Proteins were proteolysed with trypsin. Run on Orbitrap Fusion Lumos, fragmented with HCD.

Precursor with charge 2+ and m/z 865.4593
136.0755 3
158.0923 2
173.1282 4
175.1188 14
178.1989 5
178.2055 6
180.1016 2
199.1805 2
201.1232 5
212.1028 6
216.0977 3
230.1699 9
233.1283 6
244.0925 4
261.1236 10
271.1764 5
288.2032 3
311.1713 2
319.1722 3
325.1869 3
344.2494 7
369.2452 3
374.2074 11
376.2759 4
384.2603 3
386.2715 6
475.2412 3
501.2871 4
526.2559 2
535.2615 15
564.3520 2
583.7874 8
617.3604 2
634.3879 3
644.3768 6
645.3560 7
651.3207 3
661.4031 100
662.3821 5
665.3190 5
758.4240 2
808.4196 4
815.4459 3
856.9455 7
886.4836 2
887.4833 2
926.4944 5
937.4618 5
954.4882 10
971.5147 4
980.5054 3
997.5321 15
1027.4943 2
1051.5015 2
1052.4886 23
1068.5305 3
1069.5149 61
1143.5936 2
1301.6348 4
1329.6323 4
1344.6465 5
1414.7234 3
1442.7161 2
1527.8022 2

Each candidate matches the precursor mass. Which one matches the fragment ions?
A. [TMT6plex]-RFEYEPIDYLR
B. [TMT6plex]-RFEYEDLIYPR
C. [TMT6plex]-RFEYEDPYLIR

[TMT6plex]-RFEYEDPYLIR, option C.

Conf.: firm, 99%
Peak annotations:
immonium Y 136.08
y1-NH3 158.09
y1 175.12
cleaved tag 230.17
internal-PY-CO 233.13
internal-PY 261.12
y2-NH3 271.18
y2 288.20
internal-PYL 374.21
y3-NH3 384.26
b1 386.27
b6-H2O++ 526.26
b6++ 535.26
y4 564.35
b7++ 583.79
a3 634.39
b3-H2O 644.38
b3-NH3 645.36
y5 661.40
b3 662.38
b8++ 665.32
y6-H2O 758.42
b4-NH3 808.42
precursor-NH3++ 856.95
a5 926.49
b5-NH3 937.46
b5 954.49
b6-H2O 1051.50
b6-NH3 1052.49
y8 1068.53
b6 1069.51
a8 1301.63
b8 1329.63
y10 1344.65
a9 1414.72
b9 1442.72